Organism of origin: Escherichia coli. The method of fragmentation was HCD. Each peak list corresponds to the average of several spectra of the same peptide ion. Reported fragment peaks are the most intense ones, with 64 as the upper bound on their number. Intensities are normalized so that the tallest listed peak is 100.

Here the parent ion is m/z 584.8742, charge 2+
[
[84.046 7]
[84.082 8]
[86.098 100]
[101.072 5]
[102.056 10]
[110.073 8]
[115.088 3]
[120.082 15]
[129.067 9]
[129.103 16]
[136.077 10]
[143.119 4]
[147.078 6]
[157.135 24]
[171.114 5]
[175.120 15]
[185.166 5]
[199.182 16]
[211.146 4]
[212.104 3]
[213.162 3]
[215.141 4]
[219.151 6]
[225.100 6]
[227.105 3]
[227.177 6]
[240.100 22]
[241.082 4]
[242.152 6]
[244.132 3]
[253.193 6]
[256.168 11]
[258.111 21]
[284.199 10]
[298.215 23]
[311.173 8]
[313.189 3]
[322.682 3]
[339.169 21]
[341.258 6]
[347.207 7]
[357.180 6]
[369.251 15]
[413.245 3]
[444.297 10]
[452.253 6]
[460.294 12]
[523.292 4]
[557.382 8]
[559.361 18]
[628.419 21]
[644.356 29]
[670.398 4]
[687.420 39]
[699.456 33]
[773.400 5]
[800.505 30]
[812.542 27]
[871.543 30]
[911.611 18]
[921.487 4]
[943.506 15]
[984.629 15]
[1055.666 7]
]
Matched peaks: 86.098 is immonium L/I; 687.420 is y(6); 871.543 is y(8); 800.505 is y(7); 157.135 is a(2); 298.215 is b(3); 559.361 is y(5); 175.120 is y(1); 984.629 is y(9); 369.251 is b(4); 460.294 is y(4); 256.168 is internal ALA; 84.046 is immonium Q-NH3; 347.207 is y(3); 1055.666 is y(10); 242.152 is internal IQ; 341.258 is a(4); 185.166 is internal VI-CO; 101.072 is immonium Q; 215.141 is internal IT; 670.398 is y(6)-NH3; 313.189 is internal AIQ; 213.162 is internal VI
Match: IALAIQVITAR
P(correct): 0.99
Could also be: none
Elemental formula: C53H97N15O14; Calculated mass: 1167.7339 Da; Cleavages seen: 9 of 10; From protein: DNA repair protein RecN (recN, P05824); Location: 439-449; Stretches of unproven order: T9-A10